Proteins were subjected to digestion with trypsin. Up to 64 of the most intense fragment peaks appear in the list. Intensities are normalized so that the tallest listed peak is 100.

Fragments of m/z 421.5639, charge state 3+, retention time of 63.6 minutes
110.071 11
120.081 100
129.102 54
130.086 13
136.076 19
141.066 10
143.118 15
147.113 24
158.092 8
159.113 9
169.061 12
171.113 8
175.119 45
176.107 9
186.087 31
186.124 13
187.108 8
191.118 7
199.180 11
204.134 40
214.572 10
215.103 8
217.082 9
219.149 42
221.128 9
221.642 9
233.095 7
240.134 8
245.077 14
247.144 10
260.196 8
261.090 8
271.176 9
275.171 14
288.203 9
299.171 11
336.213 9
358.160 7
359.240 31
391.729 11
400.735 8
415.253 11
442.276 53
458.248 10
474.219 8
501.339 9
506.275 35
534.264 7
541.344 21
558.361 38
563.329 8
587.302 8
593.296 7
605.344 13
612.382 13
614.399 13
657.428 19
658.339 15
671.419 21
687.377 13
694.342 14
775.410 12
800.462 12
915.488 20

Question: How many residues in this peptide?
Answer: Residue count: 11.

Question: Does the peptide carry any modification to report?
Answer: Yes, the peptide is modified: oxidation on M8.

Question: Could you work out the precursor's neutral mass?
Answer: M = (m/z − 1.00728) × 3 = 1261.670 Da.

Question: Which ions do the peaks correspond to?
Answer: 175.119 y1 +R; 288.203 y2 +L; 359.240 y3 +A; 506.275 y4 +M[+15.9949]; 605.344 y5 +V; 474.219 b4; 587.302 b5 +I; 658.339 b6 +A; 158.092 y1-NH3; 271.176 y2-NH3; 442.276 y4-CH4SO; 541.344 y5-CH4SO; 612.382 y6-CH4SO

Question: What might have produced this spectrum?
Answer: TKDEIAVM[+15.9949]ALR 98%

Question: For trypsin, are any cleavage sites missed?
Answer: Total missed: 1 (after K2).

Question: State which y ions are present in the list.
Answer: y1, y2, y3, y4 and y5.

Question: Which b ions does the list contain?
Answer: b4, b5 and b6.